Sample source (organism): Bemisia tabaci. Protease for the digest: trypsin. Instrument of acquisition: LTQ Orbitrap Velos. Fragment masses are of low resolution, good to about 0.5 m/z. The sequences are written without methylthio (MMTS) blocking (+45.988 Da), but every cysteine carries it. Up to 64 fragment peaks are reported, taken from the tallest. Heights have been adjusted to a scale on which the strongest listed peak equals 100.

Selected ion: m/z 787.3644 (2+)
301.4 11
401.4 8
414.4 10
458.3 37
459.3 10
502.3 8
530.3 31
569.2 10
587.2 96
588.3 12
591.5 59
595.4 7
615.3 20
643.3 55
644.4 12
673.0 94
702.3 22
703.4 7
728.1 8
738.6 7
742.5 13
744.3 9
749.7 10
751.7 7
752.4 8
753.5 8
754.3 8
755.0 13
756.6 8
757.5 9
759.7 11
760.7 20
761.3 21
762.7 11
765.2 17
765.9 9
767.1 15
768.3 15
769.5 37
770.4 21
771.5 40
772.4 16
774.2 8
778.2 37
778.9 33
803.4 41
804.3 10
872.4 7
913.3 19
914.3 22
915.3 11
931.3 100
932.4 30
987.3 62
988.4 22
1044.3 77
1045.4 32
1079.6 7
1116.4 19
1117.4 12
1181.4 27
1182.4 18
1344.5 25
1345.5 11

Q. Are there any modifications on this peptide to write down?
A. No, none to report.

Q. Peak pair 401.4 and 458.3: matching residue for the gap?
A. The spacing of 56.9 matches glycine (G), whose residue mass is 57.0.

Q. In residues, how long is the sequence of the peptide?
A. It has 13 residues.

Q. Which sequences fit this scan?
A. TQYHIQTDEGPER
Confidence: almost certain

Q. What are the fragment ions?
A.
- 401.4: y3
- 458.3: y4
- 459.3: y4+i
- 502.3: a4
- 530.3: b4
- 569.2: y5-H2O
- 587.2: y5
- 588.3: y5+i
- 591.5: y10^2
- 615.3: a5
- 643.3: b5
- 644.4: b5+i
- 673.0: y11^2
- 702.3: y6
- 703.4: y6+i
- 728.1: y12-H2O^2
- 754.3: b6-NH3
- 771.5: b6
- 772.4: b6+i
- 778.2: precursor-H2O^2
- 803.4: y7
- 804.3: y7+i
- 872.4: b7
- 913.3: y8-H2O
- 914.3: y8-NH3
- 915.3: y8-NH3+i
- 931.3: y8
- 932.4: y8+i
- 987.3: b8
- 988.4: b8+i
- 1044.3: y9
- 1045.4: y9+i
- 1116.4: b9
- 1117.4: b9+i
- 1181.4: y10
- 1182.4: y10+i
- 1344.5: y11
- 1345.5: y11+i

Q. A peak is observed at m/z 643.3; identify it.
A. The ion b5 gives the peak at m/z 643.3; it corresponds to the first 5 residues (TQYHI), charge 1+.